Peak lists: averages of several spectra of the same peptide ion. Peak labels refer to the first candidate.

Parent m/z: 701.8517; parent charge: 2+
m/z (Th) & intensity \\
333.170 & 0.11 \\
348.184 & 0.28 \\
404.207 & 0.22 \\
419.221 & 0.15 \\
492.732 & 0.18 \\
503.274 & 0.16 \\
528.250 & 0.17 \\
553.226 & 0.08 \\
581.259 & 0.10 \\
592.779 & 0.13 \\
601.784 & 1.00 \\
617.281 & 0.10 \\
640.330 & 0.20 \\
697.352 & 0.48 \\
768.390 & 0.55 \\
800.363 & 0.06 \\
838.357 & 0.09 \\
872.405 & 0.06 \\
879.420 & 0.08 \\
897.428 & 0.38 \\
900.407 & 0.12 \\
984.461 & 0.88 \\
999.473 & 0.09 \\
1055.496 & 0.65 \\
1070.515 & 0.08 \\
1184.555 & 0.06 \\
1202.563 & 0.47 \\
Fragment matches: 333.170 is y3, 404.207 is y4, 503.274 is y5, 640.330 is y6, 697.352 is y7, 768.390 is y8, 897.428 is y9, 984.461 is y10, 492.732 is y10^2, 1055.496 is y11, 528.250 is y11^2, 1202.563 is y12, 601.784 is y12^2, 348.184 is b3, 419.221 is b4, 900.407 is b9, 999.473 is b10, 1070.515 is b11, 879.420 is y9-H2O, 1184.555 is y12-H2O, 592.779 is y12-H2O^2, 617.281 is b6-H2O, 872.405 is a9
Top hit: TVFASEAGHVAADK - 0.99
Elemental formula: C61H95N17O21
Calculated mass: 1401.6888 Da
Matched intensity: 95%
Order not shown by the fragments: T1-V2, A12-K14

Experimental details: Source species: Zea mays. Spectra were acquired by CID fragmentation.